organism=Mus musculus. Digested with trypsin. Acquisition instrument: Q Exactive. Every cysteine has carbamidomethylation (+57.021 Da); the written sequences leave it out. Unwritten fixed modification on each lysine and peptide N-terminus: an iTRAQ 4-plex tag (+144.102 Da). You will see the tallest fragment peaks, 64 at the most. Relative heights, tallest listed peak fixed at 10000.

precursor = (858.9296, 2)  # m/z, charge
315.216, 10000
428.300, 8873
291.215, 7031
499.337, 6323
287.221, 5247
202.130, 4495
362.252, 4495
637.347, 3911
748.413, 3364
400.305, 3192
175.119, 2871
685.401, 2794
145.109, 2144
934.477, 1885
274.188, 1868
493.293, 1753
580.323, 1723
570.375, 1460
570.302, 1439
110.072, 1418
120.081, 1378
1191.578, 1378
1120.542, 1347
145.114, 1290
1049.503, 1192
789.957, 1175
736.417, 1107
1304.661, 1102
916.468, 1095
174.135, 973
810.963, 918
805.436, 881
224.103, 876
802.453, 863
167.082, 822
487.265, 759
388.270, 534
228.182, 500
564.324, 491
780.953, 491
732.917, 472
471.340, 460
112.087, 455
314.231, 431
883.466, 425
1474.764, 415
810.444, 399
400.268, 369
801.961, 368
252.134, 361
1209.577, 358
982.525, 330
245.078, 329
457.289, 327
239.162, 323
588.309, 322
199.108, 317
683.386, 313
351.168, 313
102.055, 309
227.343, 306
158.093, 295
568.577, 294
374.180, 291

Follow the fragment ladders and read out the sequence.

In neutral form, the 2+ precursor at m/z 858.9296 has a mass of 1715.845 Da.

y ladder from the C-terminus, baseline water + proton = 19.018:
y1 291.215: +272.197 = K(+144.10)
y2 362.252: +71.037 = A
y3 493.293: +131.041 = M
y4 580.323: +87.030 = S
y5 637.347: +57.024 = G
y6 736.417: +99.070 = V
Last y ion to whole peptide (MH+): 980.43 = an unresolved gap

Starting from a proton (1.007), the b series reads from the N-terminus:
b1 202.130: +201.123 = G with the terminal +144.10
b2 315.216: +113.086 = L/I
b3 428.300: +113.084 = L/I
b4 499.337: +71.037 = A
b5 570.375: +71.038 = A
b6 685.401: +115.026 = D

The complement of y 736.417 lies 296.04 from b 685.401: an unresolved gap

Together the steps give GLLAAD<gap 296.04>VGSMAK, with each open stretch written as its mass. I and L are not distinguished.

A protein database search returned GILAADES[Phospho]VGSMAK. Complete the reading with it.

296.04 = ES[Phospho] (calculated 296.041)
Its calculated mass is 1715.841 Da, and the precursor gives 1715.845.

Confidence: 99%
Fragment ions: 102.055 immonium E, 145.109 cleaved tag, 174.135 a1, 202.130 b1, 245.078 int. DE, 274.188 y1-NH3, 287.221 a2, 291.215 y1, 315.216 b2, 362.252 y2, 400.305 a3, 428.300 b3, 471.340 a4, 493.293 y3, 499.337 b4, 570.375 b5, 580.323 y4, 637.347 y5, 685.401 b6, 736.417 y6, 805.436 y7-H3PO4, 883.466 b8-H3PO4, 934.477 y8-H3PO4, 982.525 b9-H3PO4, 1049.503 y9-H3PO4, 1120.542 y10-H3PO4, 1191.578 y11-H3PO4, 1304.661 y12-H3PO4